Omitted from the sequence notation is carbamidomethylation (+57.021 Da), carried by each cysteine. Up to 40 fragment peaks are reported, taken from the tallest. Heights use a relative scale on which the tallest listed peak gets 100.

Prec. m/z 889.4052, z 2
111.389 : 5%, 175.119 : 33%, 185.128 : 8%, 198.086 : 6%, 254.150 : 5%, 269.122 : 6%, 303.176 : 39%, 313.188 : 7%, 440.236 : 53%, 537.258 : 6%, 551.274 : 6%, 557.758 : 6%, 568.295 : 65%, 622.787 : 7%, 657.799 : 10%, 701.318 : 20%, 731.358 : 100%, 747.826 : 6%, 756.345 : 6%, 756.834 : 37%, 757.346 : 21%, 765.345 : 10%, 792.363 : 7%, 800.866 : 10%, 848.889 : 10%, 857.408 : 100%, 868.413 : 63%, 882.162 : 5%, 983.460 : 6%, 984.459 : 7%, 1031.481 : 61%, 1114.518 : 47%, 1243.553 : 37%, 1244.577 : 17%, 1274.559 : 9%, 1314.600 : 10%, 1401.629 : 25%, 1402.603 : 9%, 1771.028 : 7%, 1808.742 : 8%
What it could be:
* LAQSAEM[Oxidation]YHYQHQR - 99%
Mods: oxidation on M7 | Calculated monoisotopic mass: 1776.8002 Da | Mass error: -2.4 ppm | Backbone bonds with an ion: 9 of 13 | Protein match: Neural proliferation differentiation and control protein 1 (NPDC1, Q9NQX5) | Protein positions: 242-255 | Species: Homo sapiens | Observed mass: 1776.796 Da | Residues whose order the peaks leave open: L1-A2, S4-M7
Fragment ions: p-CH4SO^2 at 857.408, y5 at 731.358, y4 at 568.295, y6 at 868.413, y7 at 1031.481, y3 at 440.236, y8-CH4SO at 1114.518, y2 at 303.176, y9-CH4SO at 1243.553, y1 at 175.119, y11-CH4SO at 1401.629, y10-CH4SO at 1314.600, b2 at 185.128, b9-CH4SO M+1 at 984.459, b3 at 313.188, b9-CH4SO at 983.460

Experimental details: The sample was taken from Homo sapiens. enzyme=trypsin. MS2 fragmentation method: HCD.